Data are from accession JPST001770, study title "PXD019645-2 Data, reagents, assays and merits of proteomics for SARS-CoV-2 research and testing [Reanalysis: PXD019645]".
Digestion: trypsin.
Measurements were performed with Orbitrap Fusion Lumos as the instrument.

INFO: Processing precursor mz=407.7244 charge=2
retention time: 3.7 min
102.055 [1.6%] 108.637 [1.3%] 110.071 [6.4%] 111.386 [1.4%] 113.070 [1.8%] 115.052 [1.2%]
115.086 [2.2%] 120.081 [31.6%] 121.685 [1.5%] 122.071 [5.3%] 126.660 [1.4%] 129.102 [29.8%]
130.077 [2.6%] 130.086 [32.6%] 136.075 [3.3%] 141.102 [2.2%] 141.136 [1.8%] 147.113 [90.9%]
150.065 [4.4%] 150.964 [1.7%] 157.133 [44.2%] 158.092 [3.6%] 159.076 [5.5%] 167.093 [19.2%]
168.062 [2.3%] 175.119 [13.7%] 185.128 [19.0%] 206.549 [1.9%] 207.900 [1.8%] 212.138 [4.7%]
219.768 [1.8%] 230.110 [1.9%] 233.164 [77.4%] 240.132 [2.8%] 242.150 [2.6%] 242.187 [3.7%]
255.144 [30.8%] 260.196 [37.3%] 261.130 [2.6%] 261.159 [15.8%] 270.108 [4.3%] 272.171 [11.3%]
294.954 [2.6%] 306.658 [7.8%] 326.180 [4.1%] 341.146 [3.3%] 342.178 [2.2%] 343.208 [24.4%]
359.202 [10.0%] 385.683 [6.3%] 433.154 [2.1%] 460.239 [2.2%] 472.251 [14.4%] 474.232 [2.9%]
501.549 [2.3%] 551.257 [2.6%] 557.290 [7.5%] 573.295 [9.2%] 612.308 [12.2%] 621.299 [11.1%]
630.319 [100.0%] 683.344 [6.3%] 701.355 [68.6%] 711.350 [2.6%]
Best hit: LAGTEAPR [99%]
Mods: none
Monoisotopic mass: 813.4345 Da
Precursor mass error: -0.3 ppm
Share of listed intensity explained: 46%
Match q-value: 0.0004
Measured neutral mass: 813.434 Da
Peaks accounted for: {"102.055": "immonium E", "157.133": "a2", "158.092": "y1-NH3", "159.076": "internal GT", "175.119": "y1", "185.128": "b2", "242.150": "b3", "255.144": "y2-NH3", "272.171": "y2", "306.658": "y6-H2O²⁺", "326.180": "y3-NH3", "342.178": "y7-H2O²⁺", "343.208": "y3", "472.251": "y4", "573.295": "y5", "612.308": "y6-H2O", "630.319": "y6", "683.344": "y7-H2O", "701.355": "y7"}